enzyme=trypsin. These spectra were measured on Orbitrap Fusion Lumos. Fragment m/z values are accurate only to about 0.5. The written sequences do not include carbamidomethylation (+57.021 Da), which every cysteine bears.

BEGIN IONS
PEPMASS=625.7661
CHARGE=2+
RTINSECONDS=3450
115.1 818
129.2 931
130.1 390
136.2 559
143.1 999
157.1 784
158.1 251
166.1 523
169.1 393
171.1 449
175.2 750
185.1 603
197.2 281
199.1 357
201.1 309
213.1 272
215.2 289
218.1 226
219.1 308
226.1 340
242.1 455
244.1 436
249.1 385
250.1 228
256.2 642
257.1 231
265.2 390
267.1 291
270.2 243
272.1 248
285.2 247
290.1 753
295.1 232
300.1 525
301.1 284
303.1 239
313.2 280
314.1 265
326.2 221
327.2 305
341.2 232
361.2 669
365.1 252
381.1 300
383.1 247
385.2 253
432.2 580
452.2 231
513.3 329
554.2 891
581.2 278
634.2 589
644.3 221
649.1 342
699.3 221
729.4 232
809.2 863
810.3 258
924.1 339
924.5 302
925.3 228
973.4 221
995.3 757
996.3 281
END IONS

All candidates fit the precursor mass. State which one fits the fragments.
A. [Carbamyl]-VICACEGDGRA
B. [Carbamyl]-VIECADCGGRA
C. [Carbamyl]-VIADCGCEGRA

Candidate C.

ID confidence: 0.85
Marked peaks:
303.1 y3
432.2 y4
649.1 y6
809.2 y7
924.5 y8
995.3 y9
143.1 b1
256.2 b2
327.2 b3
581.2 b10++
285.2 y3-H2O
115.1 a1
810.3 y7 isotope
925.3 y8 isotope
996.3 y9 isotope